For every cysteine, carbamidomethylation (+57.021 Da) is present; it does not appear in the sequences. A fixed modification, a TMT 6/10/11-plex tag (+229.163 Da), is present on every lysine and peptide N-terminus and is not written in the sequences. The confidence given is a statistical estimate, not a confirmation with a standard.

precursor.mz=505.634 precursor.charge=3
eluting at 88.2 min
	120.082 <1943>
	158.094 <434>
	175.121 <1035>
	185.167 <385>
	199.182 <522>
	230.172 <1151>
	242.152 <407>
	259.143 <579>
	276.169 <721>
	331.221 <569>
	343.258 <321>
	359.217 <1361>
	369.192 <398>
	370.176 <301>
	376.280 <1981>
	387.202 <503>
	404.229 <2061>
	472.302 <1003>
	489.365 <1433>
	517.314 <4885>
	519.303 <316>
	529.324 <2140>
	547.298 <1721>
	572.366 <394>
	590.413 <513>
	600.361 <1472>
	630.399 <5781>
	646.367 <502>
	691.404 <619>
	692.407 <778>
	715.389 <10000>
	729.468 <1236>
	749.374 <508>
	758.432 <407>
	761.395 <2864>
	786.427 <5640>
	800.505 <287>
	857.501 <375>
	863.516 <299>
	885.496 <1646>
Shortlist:
1. ELGADAVILQTR, 0.99
Modified residues: only the fixed ones; Theoretical neutral mass: 1513.8667 Da; Bond coverage: 11 of 11; Source protein: Flagellar biosynthesis protein FlhF (Dhaf_4133, B8FTQ0); Location: 21-32; Measured neutral mass: 1513.880 Da; Order not shown by the fragments: none
Ions assigned: {"715.389": "b5", "630.399": "y5", "786.427": "b6", "517.314": "y4", "529.324": "b3", "404.229": "y3", "885.496": "b7", "600.361": "b4", "359.217": "b1", "729.468": "y6", "230.172": "intact tag", "175.121": "y1", "472.302": "b2", "276.169": "y2", "259.143": "y2-17", "331.221": "a1", "387.202": "y3-17", "158.094": "y1-17", "758.432": "a6", "242.152": "internal LQ", "572.366": "a4", "857.501": "a7", "800.505": "y7"}

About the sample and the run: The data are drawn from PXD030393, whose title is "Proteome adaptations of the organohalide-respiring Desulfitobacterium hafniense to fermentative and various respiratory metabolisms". Organism of origin: Desulfitobacterium hafniense DCB-2. Experimental condition: strain: DCB-2; material: cells; extract: OFF-Gel peptide fraction; fraction: 01. Proteins were subjected to digestion with trypsin. Setup: Orbitrap Fusion Lumos, HCD.